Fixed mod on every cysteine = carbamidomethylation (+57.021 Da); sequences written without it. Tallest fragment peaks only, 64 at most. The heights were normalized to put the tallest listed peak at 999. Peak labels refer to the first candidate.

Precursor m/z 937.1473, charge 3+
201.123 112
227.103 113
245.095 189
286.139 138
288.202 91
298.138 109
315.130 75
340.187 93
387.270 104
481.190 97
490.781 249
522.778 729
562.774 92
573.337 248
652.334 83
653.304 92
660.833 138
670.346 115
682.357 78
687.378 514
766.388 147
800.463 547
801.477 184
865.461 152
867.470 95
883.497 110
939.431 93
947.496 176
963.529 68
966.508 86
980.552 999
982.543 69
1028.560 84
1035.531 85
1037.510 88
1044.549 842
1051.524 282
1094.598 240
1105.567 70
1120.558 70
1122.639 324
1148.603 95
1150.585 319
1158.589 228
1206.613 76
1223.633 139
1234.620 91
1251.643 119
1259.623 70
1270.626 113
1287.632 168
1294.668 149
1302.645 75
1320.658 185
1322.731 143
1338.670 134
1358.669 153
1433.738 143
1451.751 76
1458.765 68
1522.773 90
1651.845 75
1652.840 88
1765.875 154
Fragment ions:
288.202 y2 +IR
387.270 y3 +V
573.337 y5 +GE
687.378 y6 +N
800.463 y7 +I
947.496 y8 +M(ox)
1044.549 y9 +P
522.778 y9^2
1158.589 y10 +N
1287.632 y11 +E
1358.669 y12 +A
286.139 b3 +LGD
1051.524 b10
1150.585 b11 +V
1251.643 b12 +T
1338.670 b13 +S
1451.751 b14 +I
1522.773 b15 +A
1651.845 b16 +E
1765.875 b17 +N
670.346 y6-NH3
883.497 y8-CH4SO
980.552 y9-CH4SO
490.781 y9-CH4SO^2
1094.598 y10-CH4SO
1294.668 y12-CH4SO
1105.567 y20-NH3^2
1320.658 b13-H2O
660.833 b13-H2O^2
1433.738 b14-H2O
1223.633 a12
201.123 VT internal
245.095 PM(ox) internal
298.138 PAE internal
315.130 AEN internal
653.304 PAEFAH internal
1652.840 b16 iso1
Assignment: LGDPAEFAHLVTSIAENPM(ox)INGEVIR [99%]
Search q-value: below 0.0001
Measured neutral mass: 2808.420 Da
Order not shown by the fragments: L1-D3, P4-L10, G22-E23, I25-R26

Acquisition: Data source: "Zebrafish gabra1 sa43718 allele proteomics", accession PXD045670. The specimen is from Danio rerio. Recorded for this sample: material: whole brain homogenate. The protease here was trypsin. Measurements were performed with Q Exactive as the instrument.